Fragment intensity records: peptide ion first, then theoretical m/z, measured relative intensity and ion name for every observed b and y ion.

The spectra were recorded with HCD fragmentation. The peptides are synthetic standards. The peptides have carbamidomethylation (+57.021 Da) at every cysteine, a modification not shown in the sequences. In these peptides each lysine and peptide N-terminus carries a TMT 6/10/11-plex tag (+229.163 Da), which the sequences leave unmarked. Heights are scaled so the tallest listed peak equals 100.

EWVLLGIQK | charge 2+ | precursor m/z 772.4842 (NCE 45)
359.213:100 b1+
376.276:37 y1+
504.334:21 y2+
545.292:85 b2+
617.418:6 y3+
644.361:67 b3+
674.440:17 y4+
757.445:34 b4+
787.524:12 y5+
870.529:10 b5+
900.608:9 y6+
927.550:10 b6+
1185.756:3 y8+

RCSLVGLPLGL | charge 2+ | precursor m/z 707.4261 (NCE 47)
132.102:12 y1+
189.123:17 y2+
302.207:11 y3+
386.271:18 b1+
399.260:12 y4+
423.247:24 b5++
451.758:100 b6++
508.300:15 b7++
546.302:2 b2+
556.826:6 b8++
633.334:11 b3+
746.418:22 b4+
845.486:12 b5+
902.508:67 b6+
1015.592:11 b7+

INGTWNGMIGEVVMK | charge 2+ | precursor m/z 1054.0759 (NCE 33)
343.254:64 b1+
376.276:100 y1+
457.297:36 b2+
507.316:64 y2+
606.385:36 y3+
615.366:36 b4+
705.453:21 y4+
801.446:29 b5+
891.517:57 y6+
915.489:36 b6+
1004.601:43 y7+
1103.551:57 b8+
1192.663:21 y9+
1216.635:36 b9+
1306.706:21 y10+
1402.699:36 b11+
1501.767:36 b12+